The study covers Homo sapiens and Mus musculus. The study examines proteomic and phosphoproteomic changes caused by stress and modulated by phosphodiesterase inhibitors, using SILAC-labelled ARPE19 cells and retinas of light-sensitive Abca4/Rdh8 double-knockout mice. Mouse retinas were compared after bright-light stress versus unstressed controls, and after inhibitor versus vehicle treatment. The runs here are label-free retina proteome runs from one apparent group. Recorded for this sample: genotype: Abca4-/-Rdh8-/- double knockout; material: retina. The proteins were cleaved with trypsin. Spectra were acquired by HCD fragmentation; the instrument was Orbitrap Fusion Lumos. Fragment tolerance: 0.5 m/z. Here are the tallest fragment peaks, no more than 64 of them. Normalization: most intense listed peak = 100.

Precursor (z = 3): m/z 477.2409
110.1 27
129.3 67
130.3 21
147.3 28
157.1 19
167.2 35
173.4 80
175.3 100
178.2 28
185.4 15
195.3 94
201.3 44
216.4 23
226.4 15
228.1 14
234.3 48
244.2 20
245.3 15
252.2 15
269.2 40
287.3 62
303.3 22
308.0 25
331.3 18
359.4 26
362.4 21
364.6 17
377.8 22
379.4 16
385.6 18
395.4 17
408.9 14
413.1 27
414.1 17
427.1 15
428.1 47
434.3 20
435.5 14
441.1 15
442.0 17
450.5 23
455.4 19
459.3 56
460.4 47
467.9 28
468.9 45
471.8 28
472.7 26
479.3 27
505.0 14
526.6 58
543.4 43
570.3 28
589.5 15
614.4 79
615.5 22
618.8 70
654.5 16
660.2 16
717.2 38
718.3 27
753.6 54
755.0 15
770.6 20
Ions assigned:
175.3 y1 +R
543.4 y4 +AC(+57.02)H
614.4 y5 +A
770.6 y7 +GV
526.6 y10++ +PLA
618.8 y12++ +PS
195.3 b2 +GH
379.4 b4 +PS
589.5 b6 +PL
359.4 b8++ +AG
408.9 b9++ +V
167.2 a2
110.1 immonium H
615.5 y5 M+1
What it could be:
- GHPSPLAGVAAC(+57.02)HR (0.99)
Precursor mass error: -2.5 ppm
Share of listed intensity explained: 31%
Bond coverage: 8 of 13
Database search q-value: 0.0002
Measured neutral mass: 1428.701 Da
Residues whose order the peaks leave open: G1-H2, P3-S4, P5-L6, A11-H13